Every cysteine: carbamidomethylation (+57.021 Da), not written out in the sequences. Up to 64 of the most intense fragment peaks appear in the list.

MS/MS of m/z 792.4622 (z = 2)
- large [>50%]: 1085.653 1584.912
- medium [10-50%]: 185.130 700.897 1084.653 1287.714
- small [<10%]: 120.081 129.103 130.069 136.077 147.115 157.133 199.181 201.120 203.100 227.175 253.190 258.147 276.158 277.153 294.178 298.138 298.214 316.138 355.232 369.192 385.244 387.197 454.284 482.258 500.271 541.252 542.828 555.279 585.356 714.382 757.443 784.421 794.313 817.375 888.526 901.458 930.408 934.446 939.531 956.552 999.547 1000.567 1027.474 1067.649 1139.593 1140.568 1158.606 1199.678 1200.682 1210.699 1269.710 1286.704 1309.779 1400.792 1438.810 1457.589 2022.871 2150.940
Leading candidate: ALLSDPVFRPLVEK
How sure: 0.99
Modifications: none
Theoretical neutral mass: 1582.9083 Da
Precursor error: +1.0 ppm
Intensity explained: 26%
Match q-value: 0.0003
Protein: L-ascorbate peroxidase (E5676_scaffold968G00160, A0A5A7T916)
Residues: 187-200
Protein's organism: Cucumis melo
Observed mass: 1582.910 Da
Fragment assignments: imm(F) 120.081 | y1-H2O 129.103 | y1 147.115 | a2 157.133 | b2 185.130 | y2-H2O 258.147 | y2 276.158 | b3 298.214 | b4 385.244 | b5-H2O 482.258 | b5 500.271 | y9++ 542.828 | y5 585.356 | y7 888.526 | b9 999.547 | y9 1084.653 | y10 1199.678 | y10 iso1 1200.682 | y11 1286.704

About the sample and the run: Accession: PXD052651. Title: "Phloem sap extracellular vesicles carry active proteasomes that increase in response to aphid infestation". Biological source: Cucumis melo var. momordica. Sample conditions: material: phloem sap extracellular vesicles. Proteins were cut into peptides with trypsin. The measurements were made on TripleTOF 5600.